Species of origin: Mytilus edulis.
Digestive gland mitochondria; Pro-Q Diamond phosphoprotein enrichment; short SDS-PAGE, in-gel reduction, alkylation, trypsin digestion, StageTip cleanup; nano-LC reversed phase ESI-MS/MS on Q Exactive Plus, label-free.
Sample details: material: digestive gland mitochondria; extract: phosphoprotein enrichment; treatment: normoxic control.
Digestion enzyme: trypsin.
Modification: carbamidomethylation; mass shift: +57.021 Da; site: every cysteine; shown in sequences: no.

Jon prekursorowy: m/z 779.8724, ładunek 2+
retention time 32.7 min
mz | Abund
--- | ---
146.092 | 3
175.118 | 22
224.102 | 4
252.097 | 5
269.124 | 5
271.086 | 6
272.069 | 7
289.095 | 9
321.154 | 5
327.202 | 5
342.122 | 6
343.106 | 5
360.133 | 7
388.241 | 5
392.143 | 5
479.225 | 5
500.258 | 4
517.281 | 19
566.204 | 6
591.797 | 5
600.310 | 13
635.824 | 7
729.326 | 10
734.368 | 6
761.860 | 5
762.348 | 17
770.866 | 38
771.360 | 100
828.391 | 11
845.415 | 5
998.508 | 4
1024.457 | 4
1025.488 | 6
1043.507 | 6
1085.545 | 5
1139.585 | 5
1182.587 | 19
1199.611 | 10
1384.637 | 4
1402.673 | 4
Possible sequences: {"QCAPSGIVGGDEGRR": "90%"}
PTMs: only the fixed ones
Calculated monoisotopic mass: 1557.7318 Da
Precursor error: -1.0 ppm
Protein match: UPAR/Ly6 domain-containing protein qvr (MEDL_29664, A0A8S3S9U9)
Species: Mytilus edulis
Precursor neutral mass: 1557.730 Da
Order not fixed by the main ion series: Q1-C2, P4-I7, V8-D11, G13-R14
Fragment ions: 771.36 = prec-NH3++; 770.87 = prec-H2O++; 175.12 = y1; 517.28 = y4; 1182.59 = y12-NH3; 600.31 = y12++; 828.39 = y8-NH3; 1199.61 = y12; 729.33 = y7-NH3; 289.10 = b2; 635.82 = y13++; 360.13 = b3; 272.07 = b2-NH3; 271.09 = b2-H2O; 342.12 = b3-H2O; 591.80 = y12-NH3++; 388.24 = y3; 845.42 = y8; 327.20 = int(GIVG); 343.11 = b3-NH3; 1085.55 = y11-NH3; 1384.64 = b14; 500.26 = y4-NH3; 998.51 = y10-NH3; 1024.46 = b11-H2O